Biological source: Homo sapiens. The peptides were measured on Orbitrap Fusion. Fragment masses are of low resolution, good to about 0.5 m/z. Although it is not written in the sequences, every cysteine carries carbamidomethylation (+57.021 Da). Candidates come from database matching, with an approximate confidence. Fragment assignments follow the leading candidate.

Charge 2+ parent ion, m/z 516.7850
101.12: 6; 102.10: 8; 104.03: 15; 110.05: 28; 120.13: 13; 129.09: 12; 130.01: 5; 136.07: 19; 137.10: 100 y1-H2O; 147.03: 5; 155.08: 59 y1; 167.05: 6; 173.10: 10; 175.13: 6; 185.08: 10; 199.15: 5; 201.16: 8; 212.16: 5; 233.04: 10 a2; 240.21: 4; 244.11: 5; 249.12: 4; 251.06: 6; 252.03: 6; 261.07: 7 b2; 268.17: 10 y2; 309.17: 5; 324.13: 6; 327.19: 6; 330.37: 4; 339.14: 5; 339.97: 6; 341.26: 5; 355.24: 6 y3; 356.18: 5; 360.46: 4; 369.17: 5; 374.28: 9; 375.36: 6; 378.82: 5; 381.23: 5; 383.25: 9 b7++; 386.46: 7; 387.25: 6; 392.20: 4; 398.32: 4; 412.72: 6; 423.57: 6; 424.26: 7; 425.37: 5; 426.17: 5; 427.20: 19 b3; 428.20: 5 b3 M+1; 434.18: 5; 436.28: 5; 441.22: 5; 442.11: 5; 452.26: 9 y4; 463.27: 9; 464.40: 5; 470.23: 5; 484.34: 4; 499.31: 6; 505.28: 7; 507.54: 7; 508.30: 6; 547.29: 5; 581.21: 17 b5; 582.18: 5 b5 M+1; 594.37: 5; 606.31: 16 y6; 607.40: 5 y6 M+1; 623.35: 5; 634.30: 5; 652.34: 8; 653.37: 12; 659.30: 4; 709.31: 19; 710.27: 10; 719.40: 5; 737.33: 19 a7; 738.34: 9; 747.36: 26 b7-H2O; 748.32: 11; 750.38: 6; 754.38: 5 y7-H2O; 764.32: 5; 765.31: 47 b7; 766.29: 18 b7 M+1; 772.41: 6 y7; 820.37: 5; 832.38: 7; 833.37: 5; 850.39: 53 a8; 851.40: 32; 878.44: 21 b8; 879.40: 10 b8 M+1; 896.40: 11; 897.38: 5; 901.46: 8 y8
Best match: MER[+10.0083]PGPSLK[+8.0142]
ID confidence: 0.99
Mods: a heavy SILAC label on R3 and a heavy SILAC label on K9
Chemical formula: C31[13C]12H75N7[15N]6O13S
Calculated mass: 1031.5553 Da
Mass error: +0.2 ppm
Intensity explained: 47%
Backbone bonds with an ion: 7 of 8
Protein: Inositol-3-phosphate synthase 1 (ISYNA1, Q9NPH2)
Species: Homo sapiens
Neutral mass: 1031.555 Da
Stretches of unproven order: P4-G5